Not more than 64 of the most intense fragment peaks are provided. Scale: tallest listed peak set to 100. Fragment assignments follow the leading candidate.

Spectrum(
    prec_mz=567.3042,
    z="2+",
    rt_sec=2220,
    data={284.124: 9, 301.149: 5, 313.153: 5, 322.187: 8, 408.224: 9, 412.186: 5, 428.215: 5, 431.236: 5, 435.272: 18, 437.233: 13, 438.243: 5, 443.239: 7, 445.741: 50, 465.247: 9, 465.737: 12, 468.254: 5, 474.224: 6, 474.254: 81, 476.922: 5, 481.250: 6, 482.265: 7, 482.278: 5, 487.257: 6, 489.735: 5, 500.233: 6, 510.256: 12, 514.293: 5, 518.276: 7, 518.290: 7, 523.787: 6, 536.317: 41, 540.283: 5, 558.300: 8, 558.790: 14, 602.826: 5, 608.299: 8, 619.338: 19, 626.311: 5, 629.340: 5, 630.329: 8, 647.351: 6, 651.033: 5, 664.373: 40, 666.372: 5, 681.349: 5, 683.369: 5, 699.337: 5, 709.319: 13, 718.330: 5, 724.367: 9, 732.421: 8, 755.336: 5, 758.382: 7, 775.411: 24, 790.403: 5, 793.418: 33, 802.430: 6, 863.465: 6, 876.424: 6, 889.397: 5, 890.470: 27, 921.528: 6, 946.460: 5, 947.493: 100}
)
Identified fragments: [(947.493, "y8+"), (474.254, "y8++"), (445.741, "y7++"), (536.317, "y4+"), (664.373, "y5+"), (793.418, "y6+"), (890.470, "y7+"), (775.411, "y6-H2O+"), (435.272, "y3+"), (558.790, "precursor-NH3++"), (437.233, "y7-NH3++"), (465.737, "y8-NH3++"), (465.247, "y8-H2O++"), (284.124, "int GPE"), (322.187, "y2+"), (558.300, "precursor-H2O++"), (523.787, "y9++"), (647.351, "y5-NH3+"), (699.337, "b7+")]
Proposed sequence: SVGPEQTIFR
Probability correct: 99%
Other candidates: -
Elemental formula: C50H80N14O16 | Monoisotopic mass: 1132.5877 Da | Intensity explained: 64% | Bond coverage: 8 of 9 | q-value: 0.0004 | Organism: Phocaeicola dorei | Residues the ladder does not order: F9-R10

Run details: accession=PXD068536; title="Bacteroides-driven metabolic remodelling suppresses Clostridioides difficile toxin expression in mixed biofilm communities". The sample material stems from Phocaeicola dorei CL02T00C15. Sample details: strain: CL02T00C15; medium: SAB+ broth. The digest was prepared with trypsin. Mass spectrometer: timsTOF Pro.